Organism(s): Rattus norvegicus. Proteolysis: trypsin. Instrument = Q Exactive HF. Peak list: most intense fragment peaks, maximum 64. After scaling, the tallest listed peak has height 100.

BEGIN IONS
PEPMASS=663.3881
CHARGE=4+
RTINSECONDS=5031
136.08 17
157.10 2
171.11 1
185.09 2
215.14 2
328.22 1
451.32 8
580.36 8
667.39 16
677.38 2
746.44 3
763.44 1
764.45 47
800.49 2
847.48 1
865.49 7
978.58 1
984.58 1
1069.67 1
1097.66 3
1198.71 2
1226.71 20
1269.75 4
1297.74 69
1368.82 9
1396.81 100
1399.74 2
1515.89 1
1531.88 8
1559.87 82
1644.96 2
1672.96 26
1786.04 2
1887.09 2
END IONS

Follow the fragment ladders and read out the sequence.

Since the precursor at m/z 663.3881 has charge 4+, its neutral mass is 2649.523 Da.

y series | from C-terminus | start H2O + H+ (19.018):
y1 451.32: +432.30 = K(+304.21)
y2 580.36: +129.04 = E
y3 667.39: +87.03 = S
y4 764.45: +97.06 = P
y5 865.49: +101.04 = T
y6 978.58: +113.09 = L/I
Gap from the last y ion to MH+: 1671.95 = a gap of unknown composition

b ladder as read from the N-terminus, with a proton (1.007) as the base:
b? 800.49: +799.48 = a gap of unknown composition
b? 984.58: +184.09 = a gap (could be P + S, in either order)
b? 1097.66: +113.08 = L/I
b? 1226.71: +129.05 = E
b? 1297.74: +71.03 = A
b? 1396.81: +99.07 = V
b? 1559.87: +163.06 = Y
b? 1672.96: +113.09 = L/I
b? 1786.04: +113.08 = L/I
b? 1887.09: +101.05 = T

These singly charged ions give only part of the sequence: <gap 799.48><gap 184.09>LEAVYLLTPSEK(+304.21). Mass does not tell L from I, so L stands for either.

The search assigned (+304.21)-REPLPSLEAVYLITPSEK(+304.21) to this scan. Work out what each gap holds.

799.48: (+304.21)-REPL, 799.488 by calculation
184.09: PS, 184.085 by calculation
The peptide's calculated mass is 2649.524 Da.

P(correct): 99%
Matched peaks:
ion	m/z
b10	1396.81
b11	1559.87
b9	1297.74
y4	764.45
b12	1672.96
b8	1226.71
imm(Y)	136.08
y3	667.39
a10	1368.82
a11	1531.88
y1	451.32
y2	580.36
y5	865.49
a9	1269.75
b7	1097.66
y4-H2O	746.44
a12	1644.96
internal PS-CO	157.10
internal IT	215.14
internal PS	185.09
b14	1887.09
b4	800.49
a8	1198.71
b13	1786.04
y5-H2O	847.48
internal AV	171.11
b6	984.58
y6	978.58
a7	1069.67
internal LIT	328.22